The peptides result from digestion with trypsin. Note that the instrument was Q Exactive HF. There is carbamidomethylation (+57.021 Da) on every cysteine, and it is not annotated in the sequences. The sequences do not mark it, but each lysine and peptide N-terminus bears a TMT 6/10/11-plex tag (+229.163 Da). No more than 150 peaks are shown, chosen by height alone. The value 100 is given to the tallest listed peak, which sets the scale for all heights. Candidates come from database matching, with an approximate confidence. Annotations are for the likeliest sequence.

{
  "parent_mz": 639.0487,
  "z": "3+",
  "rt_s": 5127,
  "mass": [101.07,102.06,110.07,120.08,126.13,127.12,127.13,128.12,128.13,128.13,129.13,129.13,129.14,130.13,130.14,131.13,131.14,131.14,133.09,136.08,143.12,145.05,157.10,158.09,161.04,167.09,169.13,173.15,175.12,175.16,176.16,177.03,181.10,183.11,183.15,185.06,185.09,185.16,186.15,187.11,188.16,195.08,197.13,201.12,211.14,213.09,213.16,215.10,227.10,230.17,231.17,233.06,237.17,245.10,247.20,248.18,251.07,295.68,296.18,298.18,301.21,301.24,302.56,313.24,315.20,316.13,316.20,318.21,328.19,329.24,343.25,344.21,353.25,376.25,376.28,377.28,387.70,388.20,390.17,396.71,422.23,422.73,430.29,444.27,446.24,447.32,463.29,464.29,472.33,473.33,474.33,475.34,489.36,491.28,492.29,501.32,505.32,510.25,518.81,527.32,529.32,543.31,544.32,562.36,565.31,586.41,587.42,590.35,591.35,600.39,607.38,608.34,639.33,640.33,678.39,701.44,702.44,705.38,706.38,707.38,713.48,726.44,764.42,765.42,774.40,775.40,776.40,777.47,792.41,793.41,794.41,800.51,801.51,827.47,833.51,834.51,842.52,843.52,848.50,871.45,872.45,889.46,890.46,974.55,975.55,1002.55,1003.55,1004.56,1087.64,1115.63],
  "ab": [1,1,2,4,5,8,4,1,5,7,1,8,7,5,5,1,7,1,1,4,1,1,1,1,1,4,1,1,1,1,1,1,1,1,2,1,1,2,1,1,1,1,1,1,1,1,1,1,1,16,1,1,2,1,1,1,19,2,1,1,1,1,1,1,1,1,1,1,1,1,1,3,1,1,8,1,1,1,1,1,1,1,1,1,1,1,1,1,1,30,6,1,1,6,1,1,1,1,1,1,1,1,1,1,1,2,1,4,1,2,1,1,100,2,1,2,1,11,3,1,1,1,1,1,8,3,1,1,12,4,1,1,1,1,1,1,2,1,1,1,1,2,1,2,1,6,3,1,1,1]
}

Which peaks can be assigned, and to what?
y1+ 376.28, y2+ 473.33, y2++ 237.17, y3+ 586.41, y4+ 701.44, y5+ 800.51, b1+ 344.21, b2+ 491.28, b3+ 590.35, b4+ 705.38, b5+ 792.41, b6+ 889.46, b7+ 1002.55, b8+ 1115.63, y12-H2O++ 777.47, b5-H2O+ 774.40, b6-H2O+ 871.45, a2+ 463.29, a3+ 562.36, a5+ 764.42, a7+ 974.55, internal-SP-CO 157.10, internal-PI-CO 183.15, internal-SP 185.09, internal-IV-CO 185.16, internal-VD-CO 187.11, internal-PI 211.14, internal-IV 213.16, internal-VD 215.10, internal-SPI 298.18, internal-IVD 328.19, F immonium 120.08, cleaved tag 230.17, reporter 126.13, reporter 127.12, reporter 127.13, reporter 128.12, reporter 128.13, reporter 128.13, reporter 129.13, reporter 129.13, reporter 129.14, reporter 130.13, reporter 130.14, reporter 131.13, reporter 131.14, reporter 131.14, cleaved tag isotope 231.17, y1+ isotope 377.28, a2+ isotope 464.29, y2+ isotope 474.33, y2+ 2nd isotope 475.34, b2+ isotope 492.29, y3+ isotope 587.42, b3+ isotope 591.35, y4+ isotope 702.44, b4+ isotope 706.38, b4+ 2nd isotope 707.38, a5+ isotope 765.42, b5-H2O+ isotope 775.40, b5-H2O+ 2nd isotope 776.40, b5+ isotope 793.41, b5+ 2nd isotope 794.41, y5+ isotope 801.51, b6-H2O+ isotope 872.45, b6+ isotope 890.46, a7+ isotope 975.55, b7+ isotope 1003.55, b7+ 2nd isotope 1004.56

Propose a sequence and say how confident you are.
{"NFVDSPIIVDIPK": "high, 99%"}

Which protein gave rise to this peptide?
Lysosomal acid glucosylceramidase (Gba1, P17439), residues 414 to 426.

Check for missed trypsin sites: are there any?
It has none.

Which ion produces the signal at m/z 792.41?
The annotation at m/z 792.41 is b5+, which stands for the first 5 residues (NFVDS), charge 1+.

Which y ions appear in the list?
y1, y2, y3, y4 and y5.